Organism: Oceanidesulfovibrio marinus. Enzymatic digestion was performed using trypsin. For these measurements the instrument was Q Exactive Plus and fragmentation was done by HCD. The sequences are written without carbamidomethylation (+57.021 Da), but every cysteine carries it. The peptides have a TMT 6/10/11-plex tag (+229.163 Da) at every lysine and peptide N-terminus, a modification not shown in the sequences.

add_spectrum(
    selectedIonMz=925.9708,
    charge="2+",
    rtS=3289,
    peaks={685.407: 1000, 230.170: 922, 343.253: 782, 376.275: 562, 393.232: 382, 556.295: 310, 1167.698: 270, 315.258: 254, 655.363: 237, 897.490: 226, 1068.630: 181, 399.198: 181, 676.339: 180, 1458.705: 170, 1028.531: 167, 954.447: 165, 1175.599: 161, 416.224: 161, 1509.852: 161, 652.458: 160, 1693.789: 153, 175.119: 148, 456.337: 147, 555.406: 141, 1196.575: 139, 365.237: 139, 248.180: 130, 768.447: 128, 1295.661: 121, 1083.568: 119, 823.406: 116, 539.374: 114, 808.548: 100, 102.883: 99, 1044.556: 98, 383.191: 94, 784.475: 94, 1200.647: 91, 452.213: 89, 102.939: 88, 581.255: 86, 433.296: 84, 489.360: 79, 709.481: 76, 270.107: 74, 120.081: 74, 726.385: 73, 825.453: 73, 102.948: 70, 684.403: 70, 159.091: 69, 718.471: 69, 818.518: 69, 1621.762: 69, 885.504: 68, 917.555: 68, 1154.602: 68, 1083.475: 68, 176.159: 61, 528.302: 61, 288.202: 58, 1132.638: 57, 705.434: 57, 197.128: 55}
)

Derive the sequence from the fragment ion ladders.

The precursor ion (m/z 925.9708, charge 2+) has a neutral mass of 1849.927 Da.

y ladder (C-terminus first), start = water + proton (19.018):
y1 175.119: +156.101 = R
y 416.224: +241.105 = an open gap
y 676.339: +260.115 = possibly L/I + M(+15.99), or P + Y (order not shown)
y 823.406: +147.067 = F
y 954.447: +131.041 = M
y 1196.575: +242.128 = possibly E + L/I (order not shown)
y 1458.705: +262.130 = possibly V + Y (order not shown)
Remaining mass between the last y ion and MH+: 392.23 = Y with the terminal +229.16

From the N-terminus, the b series, with one proton (1.007) as its origin:
b1 393.232: +392.225 = Y with the terminal +229.16
b2 556.295: +163.063 = Y
b3 655.363: +99.068 = V
b4 768.447: +113.084 = L/I
b5 897.490: +129.043 = E
b6 1028.531: +131.041 = M
b7 1175.599: +147.068 = F

From these steps alone: YYVLEMF[260.115 Da][241.105 Da]R. Any L could be I.

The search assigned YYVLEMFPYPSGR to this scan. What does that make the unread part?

PY accounts for the 260.115 gap (calc. 260.116).
PSG accounts for the 241.105 gap (calc. 241.106).
The whole peptide comes to 1849.928 Da, against 1849.927 measured.

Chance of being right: 99%
Fragment ions: 175.119 = y1+; 416.224 = y4+; 676.339 = y6+; 823.406 = y7+; 954.447 = y8+; 1196.575 = y10+; 1458.705 = y12+; 393.232 = b1+; 556.295 = b2+; 655.363 = b3+; 768.447 = b4+; 897.490 = b5+; 1028.531 = b6+; 1175.599 = b7+; 399.198 = y4-NH3+; 365.237 = a1+; 528.302 = a2+; 120.081 = immonium F; 230.170 = tag ion
Likely interfering peptide: LPVIGVMEVPPDK/2 at m/z 926.56, with 376.275 = y1+; 539.374 = b3+; 652.458 = b4+; 685.407 = y4+; 709.481 = b5+; 784.475 = y5+; 808.548 = b6+; 1044.556 = y7+; 1068.630 = b8+; 1167.698 = b9+; 1200.647 = y9+; 1509.852 = y12+